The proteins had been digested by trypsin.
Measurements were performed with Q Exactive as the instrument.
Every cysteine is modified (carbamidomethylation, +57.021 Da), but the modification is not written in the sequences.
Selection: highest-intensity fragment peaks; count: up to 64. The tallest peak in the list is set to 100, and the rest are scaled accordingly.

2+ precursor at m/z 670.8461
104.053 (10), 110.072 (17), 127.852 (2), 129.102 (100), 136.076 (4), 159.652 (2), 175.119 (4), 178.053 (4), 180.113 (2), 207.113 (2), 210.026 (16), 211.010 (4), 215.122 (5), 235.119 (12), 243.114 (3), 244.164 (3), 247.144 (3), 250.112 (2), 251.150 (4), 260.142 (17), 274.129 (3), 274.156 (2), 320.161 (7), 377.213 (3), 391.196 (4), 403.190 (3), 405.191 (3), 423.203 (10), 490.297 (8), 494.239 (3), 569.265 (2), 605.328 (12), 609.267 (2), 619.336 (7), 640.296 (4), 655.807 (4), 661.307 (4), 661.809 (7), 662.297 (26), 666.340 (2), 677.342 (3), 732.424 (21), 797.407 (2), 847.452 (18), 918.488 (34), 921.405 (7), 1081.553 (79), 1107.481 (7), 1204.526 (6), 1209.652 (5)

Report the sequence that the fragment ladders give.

The precursor has m/z 670.8461 and charge 2+, which gives a neutral mass of 1339.678 Da.

y series | from C-terminus | start H2O + H+ (19.018):
y1 175.119: +156.101 = R
y3 377.213: +202.094 = a gap (could be A + M, or T + T, in either order)
y4 490.297: +113.084 = L/I
y5 619.336: +129.039 = E
y6 732.424: +113.088 = L/I
y7 847.452: +115.028 = D
y8 918.488: +71.036 = A
y9 1081.553: +163.065 = Y
y10 1209.652: +128.099 = K
Between the last y ion and the whole peptide (MH+): 131.03 = M

b ladder (N-terminus first), start = proton (1.007):
b2 260.142: +259.135 = a gap (could be K + M, in either order)
b3 423.203: +163.061 = Y
b4 494.239: +71.036 = A
b5 609.267: +115.028 = D

Putting the steps together: MKYADLEL{202.094}R. This is not a full sequence. Leu and Ile weigh the same, so both are written L.

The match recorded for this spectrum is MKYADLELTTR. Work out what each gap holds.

- TT: calculated 202.095, observed 202.094
Whole peptide: calculated 1339.681 Da, measured 1339.678.

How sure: very high, 99%
Fragment ions: 1081.55: y9; 918.49: y8; 732.42: y6; 847.45: y7; 260.14: b2; 605.33: y10^2; 423.20: b3; 104.05: Imm-M; 490.30: y4; 619.34: y5; 1209.65: y10; 175.12: y1; 136.08: Imm-Y; 243.11: b2-17; 494.24: b4; 405.19: b3-18; 377.21: y3; 609.27: b5